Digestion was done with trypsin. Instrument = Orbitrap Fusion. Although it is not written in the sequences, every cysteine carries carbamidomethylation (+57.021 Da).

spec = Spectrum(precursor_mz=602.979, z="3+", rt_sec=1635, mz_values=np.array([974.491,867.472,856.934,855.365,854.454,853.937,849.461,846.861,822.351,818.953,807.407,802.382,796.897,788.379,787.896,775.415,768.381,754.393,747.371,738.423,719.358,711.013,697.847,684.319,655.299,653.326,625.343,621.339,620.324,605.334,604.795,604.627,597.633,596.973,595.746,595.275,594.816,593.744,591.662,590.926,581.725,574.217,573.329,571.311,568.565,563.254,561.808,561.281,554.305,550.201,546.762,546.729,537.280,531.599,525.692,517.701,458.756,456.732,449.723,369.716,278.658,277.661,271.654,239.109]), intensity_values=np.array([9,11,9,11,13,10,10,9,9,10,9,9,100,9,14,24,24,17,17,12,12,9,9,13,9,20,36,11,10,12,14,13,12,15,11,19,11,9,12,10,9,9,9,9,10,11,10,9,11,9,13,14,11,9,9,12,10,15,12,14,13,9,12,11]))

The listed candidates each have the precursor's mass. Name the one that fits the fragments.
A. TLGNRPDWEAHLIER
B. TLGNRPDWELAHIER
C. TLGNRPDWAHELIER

Candidate B: TLGNRPDWELAHIER.

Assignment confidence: 99%
Peak assignments: y4 (554.305), y4++ (277.661), y5 (625.343), y6 (738.423), y6++ (369.716), y7 (867.472), y12++ (768.381), y13++ (796.897), y13+++ (531.599), b5++ (271.654), b7 (754.393), y4-NH3 (537.280), y7-H2O (849.461), y13-H2O++ (787.896), y13-NH3++ (788.379), b6-H2O (621.339), parent-H2O+++ (596.973)